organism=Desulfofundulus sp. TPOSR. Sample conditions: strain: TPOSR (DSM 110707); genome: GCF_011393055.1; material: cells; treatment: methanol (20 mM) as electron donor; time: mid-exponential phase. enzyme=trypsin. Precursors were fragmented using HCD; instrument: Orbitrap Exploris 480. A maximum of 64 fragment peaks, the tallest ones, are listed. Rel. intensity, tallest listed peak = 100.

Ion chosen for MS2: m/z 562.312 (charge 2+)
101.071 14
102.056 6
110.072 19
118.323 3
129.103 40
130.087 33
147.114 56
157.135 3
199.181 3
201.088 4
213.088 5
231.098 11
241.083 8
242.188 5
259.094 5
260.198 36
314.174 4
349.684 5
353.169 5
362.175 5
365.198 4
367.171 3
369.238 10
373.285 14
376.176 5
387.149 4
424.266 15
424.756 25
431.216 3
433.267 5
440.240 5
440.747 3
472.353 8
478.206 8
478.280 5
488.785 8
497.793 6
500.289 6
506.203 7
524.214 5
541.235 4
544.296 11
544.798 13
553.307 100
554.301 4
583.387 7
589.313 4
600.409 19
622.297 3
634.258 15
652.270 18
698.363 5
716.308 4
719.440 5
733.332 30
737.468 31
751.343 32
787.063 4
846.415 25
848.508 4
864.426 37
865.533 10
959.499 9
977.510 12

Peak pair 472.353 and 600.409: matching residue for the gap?
The separation is 128.056, consistent with glutamine (Q) at residue mass 128.059.

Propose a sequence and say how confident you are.
EEQHQVLLK (very high, 99%)

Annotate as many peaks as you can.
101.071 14 imm Q
102.056 6 a1
110.072 19 imm H
118.323 3 ?
129.103 40 y1-H2O
130.087 33 y1-NH3
147.114 56 y1
157.135 3 ?
199.181 3 ?
201.088 4 ?
213.088 5 ?
231.098 11 a2
241.083 8 b2-H2O
242.188 5 y2-H2O
259.094 5 b2
260.198 36 y2
314.174 4 ?
349.684 5 ?
353.169 5 ?
362.175 5 ?
365.198 4 internal HQV
367.171 3 b6-H2O²⁺
369.238 10 y6²⁺
373.285 14 y3
376.176 5 b6²⁺
387.149 4 b3
424.266 15 ?
424.756 25 y7-NH3²⁺
431.216 3 ?
433.267 5 y7²⁺
440.240 5 ?
440.747 3 ?
472.353 8 y4
478.206 8 ?
478.280 5 internal HQVL
488.785 8 y8-H2O²⁺
497.793 6 y8²⁺
500.289 6 ?
506.203 7 b4-H2O
524.214 5 b4
541.235 4 ?
544.296 11 ?
544.798 13 ?
553.307 100 p-H2O²⁺
554.301 4 ?
583.387 7 y5-NH3
589.313 4 ?
600.409 19 y5
622.297 3 ?
634.258 15 b5-H2O
652.270 18 b5
698.363 5 ?
716.308 4 ?
719.440 5 ?
733.332 30 b6-H2O
737.468 31 y6
751.343 32 b6
787.063 4 ?
846.415 25 b7-H2O
848.508 4 y7-NH3
864.426 37 b7
865.533 10 y7
959.499 9 b8-H2O
977.510 12 b8